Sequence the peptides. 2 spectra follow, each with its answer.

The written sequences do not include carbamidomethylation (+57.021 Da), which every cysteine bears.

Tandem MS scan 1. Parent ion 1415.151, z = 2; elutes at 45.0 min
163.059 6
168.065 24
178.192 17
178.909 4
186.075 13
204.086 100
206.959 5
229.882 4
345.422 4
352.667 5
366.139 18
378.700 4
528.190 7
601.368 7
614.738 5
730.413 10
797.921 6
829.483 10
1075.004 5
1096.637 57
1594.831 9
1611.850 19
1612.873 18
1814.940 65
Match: AN[+1216.4229]TTQPGIVEGGQVLK as its M+1 isotope
Est. probability: 0.90
Modifications: an N-glycan of composition HexNAc2Hex5 on N2
Labelled peaks:
204.086	HexNAc
1814.940	Y1
1096.637	y11
168.065	HexNAc-2H2O
1611.850	Y0
366.139	HexHexNAc
186.075	HexNAc-H2O
730.413	y7
829.483	y8
528.190	Hex2HexNAc
601.368	y6

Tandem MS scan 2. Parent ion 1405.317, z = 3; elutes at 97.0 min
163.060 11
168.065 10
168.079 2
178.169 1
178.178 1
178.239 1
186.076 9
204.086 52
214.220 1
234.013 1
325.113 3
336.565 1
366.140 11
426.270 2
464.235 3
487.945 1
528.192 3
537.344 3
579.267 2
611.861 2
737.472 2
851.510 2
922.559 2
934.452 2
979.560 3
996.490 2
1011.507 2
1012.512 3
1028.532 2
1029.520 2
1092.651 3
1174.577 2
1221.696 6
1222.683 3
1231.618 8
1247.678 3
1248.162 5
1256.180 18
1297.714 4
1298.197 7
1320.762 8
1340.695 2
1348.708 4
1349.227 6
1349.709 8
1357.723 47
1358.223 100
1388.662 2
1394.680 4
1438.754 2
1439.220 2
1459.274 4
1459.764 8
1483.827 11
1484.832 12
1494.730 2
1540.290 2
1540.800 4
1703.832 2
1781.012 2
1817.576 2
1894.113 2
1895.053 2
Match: ARPVITVNAGLEVYPSILNQDN[+1702.5813]K
Est. probability: 0.90
Modifications: an N-glycan of composition HexNAc2Hex8 on N22
Labelled peaks:
1358.223	Y1²⁺+i
204.086	HexNAc
1357.723	Y1²⁺
1256.180	Y0²⁺
1484.832	b14+i
1483.827	b14
366.140	HexHexNAc
168.065	HexNAc-2H2O
186.076	HexNAc-H2O
1459.764	Y2²⁺+i
1320.762	b13
1221.696	b12
1540.800	Y3²⁺+i
1459.274	Y2²⁺
979.560	b10
537.344	b5
528.192	Hex2HexNAc
1092.651	b11
1012.512	y9-NH3+i
737.472	b7
1028.532	y9
1011.507	y9-NH3
1894.113	b18
1781.012	b17
851.510	b8
1540.290	Y3²⁺
1174.577	y10-NH3
922.559	b9

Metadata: Source species: Homo sapiens. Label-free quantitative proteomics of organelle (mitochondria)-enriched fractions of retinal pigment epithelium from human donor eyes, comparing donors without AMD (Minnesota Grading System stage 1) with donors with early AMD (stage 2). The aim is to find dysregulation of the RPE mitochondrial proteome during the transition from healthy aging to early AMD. Proteolysis was carried out with trypsin. The instrument was Orbitrap Fusion Lumos.